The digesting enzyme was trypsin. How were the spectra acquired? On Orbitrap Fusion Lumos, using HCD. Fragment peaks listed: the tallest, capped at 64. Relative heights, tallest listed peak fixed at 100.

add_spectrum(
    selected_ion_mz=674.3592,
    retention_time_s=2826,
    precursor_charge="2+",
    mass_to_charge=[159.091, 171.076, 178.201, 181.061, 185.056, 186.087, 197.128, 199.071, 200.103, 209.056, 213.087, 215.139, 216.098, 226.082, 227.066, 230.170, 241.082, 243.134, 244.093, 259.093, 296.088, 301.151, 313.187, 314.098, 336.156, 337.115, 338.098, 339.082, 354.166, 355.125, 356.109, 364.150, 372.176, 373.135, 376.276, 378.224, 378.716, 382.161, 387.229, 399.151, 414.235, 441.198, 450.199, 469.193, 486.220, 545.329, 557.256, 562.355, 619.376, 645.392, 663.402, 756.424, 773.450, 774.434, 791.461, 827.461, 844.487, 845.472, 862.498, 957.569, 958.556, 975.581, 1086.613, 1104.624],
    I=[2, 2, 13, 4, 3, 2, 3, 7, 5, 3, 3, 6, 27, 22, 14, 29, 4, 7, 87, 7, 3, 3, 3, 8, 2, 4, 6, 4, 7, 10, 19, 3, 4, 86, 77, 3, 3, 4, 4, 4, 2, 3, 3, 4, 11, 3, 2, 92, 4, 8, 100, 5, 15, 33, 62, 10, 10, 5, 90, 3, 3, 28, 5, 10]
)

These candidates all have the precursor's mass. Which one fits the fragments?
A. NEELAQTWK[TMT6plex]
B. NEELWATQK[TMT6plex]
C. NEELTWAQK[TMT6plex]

Best fit: A

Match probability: 99%
Peak annotations: 159.091: immonium W, 200.103: int(AQ), 215.139: int(EL-CO), 216.098: a2, 226.082: b2-H2O, 227.066: b2-NH3, 230.170: cleaved tag, 241.082: int(EE-H2O), 243.134: int(EL), 244.093: b2, 259.093: int(EE), 301.151: int(AQT), 313.187: int(LAQ), 354.166: int(EEL-H2O), 355.125: b3-H2O, 356.109: b3-NH3, 372.176: int(EEL), 373.135: b3, 376.276: y1, 387.229: y4-H2O^2, 414.235: int(LAQT), 469.193: b4-NH3, 486.220: b4, 545.329: y2-NH3, 557.256: b5, 562.355: y2, 645.392: y3-H2O, 663.402: y3, 773.450: y4-H2O, 774.434: y4-NH3, 791.461: y4, 844.487: y5-H2O, 845.472: y5-NH3, 862.498: y5, 957.569: y6-H2O, 958.556: y6-NH3, 975.581: y6, 1086.613: y7-H2O, 1104.624: y7